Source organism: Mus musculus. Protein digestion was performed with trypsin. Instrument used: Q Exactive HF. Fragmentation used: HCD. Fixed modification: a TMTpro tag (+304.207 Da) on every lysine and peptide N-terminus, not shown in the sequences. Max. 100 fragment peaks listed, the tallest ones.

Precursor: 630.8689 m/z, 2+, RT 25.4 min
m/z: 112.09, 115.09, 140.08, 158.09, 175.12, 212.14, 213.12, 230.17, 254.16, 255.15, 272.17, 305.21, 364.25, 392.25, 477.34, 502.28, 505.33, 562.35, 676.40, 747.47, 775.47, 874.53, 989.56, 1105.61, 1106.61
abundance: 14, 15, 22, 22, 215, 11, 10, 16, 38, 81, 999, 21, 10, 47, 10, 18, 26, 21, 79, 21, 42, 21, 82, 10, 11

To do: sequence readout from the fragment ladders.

Precursor at m/z 630.8689 and 2+, hence neutral mass 1259.723 Da.

b ions: N-terminus first, starting mass one proton (1.007):
b1 392.25: +391.24 = S with the terminal +304.21
b2 505.33: +113.08 = L/I
b3 562.35: +57.02 = G
b4 676.40: +114.05 = N
b5 775.47: +99.07 = V
b6 874.53: +99.06 = V
b7 989.56: +115.03 = D
Beyond the last b ion, up to the whole peptide (MH+, less water): 253.16 = a gap that fits P + R (order open)

Combined: SLGNVVD[253.16]. These steps give only the mass of each gap. Mass does not tell L from I, so L stands for either.

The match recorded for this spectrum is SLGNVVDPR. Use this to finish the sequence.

253.16 Da is PR, whose residues add up to 253.154.
Peptide mass: 1259.716 Da (calculated).

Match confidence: 99%
Peak assignments:
ion	m/z
R-NH3 immonium	112.09
y1-NH3	158.09
y1	175.12
y2-H2O	254.16
y2-NH3	255.15
y2	272.17
tag ion	305.21
a1	364.25
b1	392.25
a2	477.34
b2	505.33
b3	562.35
b4	676.40
a5	747.47
b5	775.47
b6	874.53
b7	989.56